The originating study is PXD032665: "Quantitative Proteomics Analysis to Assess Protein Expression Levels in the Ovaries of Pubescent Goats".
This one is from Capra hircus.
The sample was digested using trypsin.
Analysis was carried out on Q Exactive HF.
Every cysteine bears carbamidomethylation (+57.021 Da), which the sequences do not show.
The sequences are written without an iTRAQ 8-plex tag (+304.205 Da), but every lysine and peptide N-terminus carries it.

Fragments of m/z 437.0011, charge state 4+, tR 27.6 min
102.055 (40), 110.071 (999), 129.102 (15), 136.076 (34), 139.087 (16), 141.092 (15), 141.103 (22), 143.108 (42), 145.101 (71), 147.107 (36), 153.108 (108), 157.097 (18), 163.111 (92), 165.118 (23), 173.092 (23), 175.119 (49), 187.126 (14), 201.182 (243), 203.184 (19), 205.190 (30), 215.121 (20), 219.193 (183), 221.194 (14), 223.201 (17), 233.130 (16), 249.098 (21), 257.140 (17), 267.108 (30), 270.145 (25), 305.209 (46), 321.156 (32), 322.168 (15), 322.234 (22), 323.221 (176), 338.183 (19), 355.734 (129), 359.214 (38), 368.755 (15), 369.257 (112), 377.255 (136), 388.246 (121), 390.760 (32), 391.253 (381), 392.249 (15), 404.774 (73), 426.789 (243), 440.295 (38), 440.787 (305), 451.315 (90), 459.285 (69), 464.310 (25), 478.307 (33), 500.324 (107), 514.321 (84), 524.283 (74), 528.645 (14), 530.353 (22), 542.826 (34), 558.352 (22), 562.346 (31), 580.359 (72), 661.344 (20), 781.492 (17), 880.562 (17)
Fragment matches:
* 102.055 = imm E
* 110.071 = imm H
* 136.076 = imm Y
* 175.119 = y1
* 305.209 = cleaved tag
* 321.156 = y2-NH3
* 322.168 = y5-H2O 2+
* 338.183 = y2
* 369.257 = b1 2+
* 404.774 = b2 2+
* 478.307 = b3 2+
* 524.283 = y4
* 542.826 = b4 2+
* 661.344 = y5
Candidate: KAFEHSVYR [secure]
Mods: only the fixed ones
Calculated monoisotopic mass: 1743.9882 Da
Bonds covered: 7 of 8
Precursor neutral mass: 1743.975 Da
Stretches of unproven order: S6-V7